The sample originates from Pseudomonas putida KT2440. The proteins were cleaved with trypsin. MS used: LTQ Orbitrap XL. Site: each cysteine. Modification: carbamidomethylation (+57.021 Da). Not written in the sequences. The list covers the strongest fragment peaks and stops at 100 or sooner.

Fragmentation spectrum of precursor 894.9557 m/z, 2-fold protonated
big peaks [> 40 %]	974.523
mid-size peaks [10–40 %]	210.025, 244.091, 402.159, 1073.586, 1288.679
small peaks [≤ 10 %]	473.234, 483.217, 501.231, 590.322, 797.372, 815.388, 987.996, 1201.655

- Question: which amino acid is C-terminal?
  Arginine, symbol R.

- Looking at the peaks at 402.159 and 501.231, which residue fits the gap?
  The gap comes to 99.072. The residue that fits is valine (V), residue mass 99.068.

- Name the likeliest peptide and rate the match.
  1. SAQDVSQVPSTVSVQTR	0.90

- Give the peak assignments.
  int(QD) at 244.091, b4 at 402.159, a5 at 473.234, b5-H2O at 483.217, b5 at 501.231, y5 at 590.322, b8-H2O at 797.372, b8 at 815.388, y9 at 974.523, y10 at 1073.586, y11 at 1201.655, y12 at 1288.679

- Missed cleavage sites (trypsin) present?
  None were missed.

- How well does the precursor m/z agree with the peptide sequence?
  Since the calculated m/z is 894.9580, the error works out to -2.5 ppm.

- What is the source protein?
  Outer membrane heme receptor (PP_1006, Q88P47), residues 142 to 158.

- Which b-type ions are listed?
  b4, b5 and b8.